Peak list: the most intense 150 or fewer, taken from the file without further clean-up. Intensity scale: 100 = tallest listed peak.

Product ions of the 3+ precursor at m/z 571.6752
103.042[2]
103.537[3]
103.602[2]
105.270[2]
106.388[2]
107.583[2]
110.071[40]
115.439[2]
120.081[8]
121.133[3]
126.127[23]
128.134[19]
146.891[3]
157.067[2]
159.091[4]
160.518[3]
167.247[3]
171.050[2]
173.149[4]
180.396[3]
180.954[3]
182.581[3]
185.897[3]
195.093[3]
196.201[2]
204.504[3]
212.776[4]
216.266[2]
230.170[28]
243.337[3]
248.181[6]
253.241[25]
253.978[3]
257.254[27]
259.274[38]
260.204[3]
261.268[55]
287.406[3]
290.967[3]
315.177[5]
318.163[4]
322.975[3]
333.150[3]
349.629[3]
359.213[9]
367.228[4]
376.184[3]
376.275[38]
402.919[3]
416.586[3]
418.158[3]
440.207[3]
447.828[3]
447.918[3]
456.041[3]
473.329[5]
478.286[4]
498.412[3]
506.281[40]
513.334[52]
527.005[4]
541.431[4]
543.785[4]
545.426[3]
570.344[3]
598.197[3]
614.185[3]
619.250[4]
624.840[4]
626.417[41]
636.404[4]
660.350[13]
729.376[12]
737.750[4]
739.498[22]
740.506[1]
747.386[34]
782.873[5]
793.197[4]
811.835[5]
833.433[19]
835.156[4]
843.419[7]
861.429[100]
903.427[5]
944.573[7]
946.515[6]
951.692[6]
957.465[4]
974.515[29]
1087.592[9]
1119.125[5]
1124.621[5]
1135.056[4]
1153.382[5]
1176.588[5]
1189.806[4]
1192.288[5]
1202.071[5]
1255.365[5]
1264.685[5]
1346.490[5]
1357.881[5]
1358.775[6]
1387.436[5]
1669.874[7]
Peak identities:
y1 +K[TMT6plex]	376.28
y2 +H	513.33
y3 +L	626.42
y4 +L	739.50
b1 +[TMT6plex]-E	359.21
b2 +F	506.28
b4 +PG	660.35
b5 +S	747.39
b6 +N	861.43
b7 +I	974.52
b8 +L	1087.59
b5-18	729.38
b6-18	843.42
a2	478.29
a6	833.43
a7	946.52
H immonium	110.07
F immonium	120.08
cleaved tag	230.17
tag reporter	126.13
tag reporter	128.13
y4 iso1	740.51
Proposed peptide: [TMT6plex]-EFPGSNILLHK[TMT6plex] (confidence 0.99)
PTMs: a TMT 6/10/11-plex tag on the N-terminus and a TMT 6/10/11-plex tag on K11
Chemical formula: C74[13C]8H131N17[15N]2O20
Precursor error: +0.6 ppm
Share of listed intensity explained: 56%
Bond coverage: 9 of 10
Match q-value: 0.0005
Precursor neutral mass: 1712.004 Da

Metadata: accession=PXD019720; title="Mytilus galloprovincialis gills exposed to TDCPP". Sample species: Mytilus galloprovincialis. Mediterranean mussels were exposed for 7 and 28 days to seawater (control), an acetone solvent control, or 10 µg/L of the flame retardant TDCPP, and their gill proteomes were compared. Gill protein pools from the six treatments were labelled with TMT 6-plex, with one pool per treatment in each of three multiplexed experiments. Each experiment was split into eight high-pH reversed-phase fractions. The sample: run type: fraction series; material: gills; mixed conditions: control, solvent control (acetone) and TDCPP 10 µg/L at 7 and 28 days; extract: high pH reversed-phase peptide fraction; fraction: fraction 7. Proteins were digested with trypsin. Recorded on LTQ Orbitrap Elite.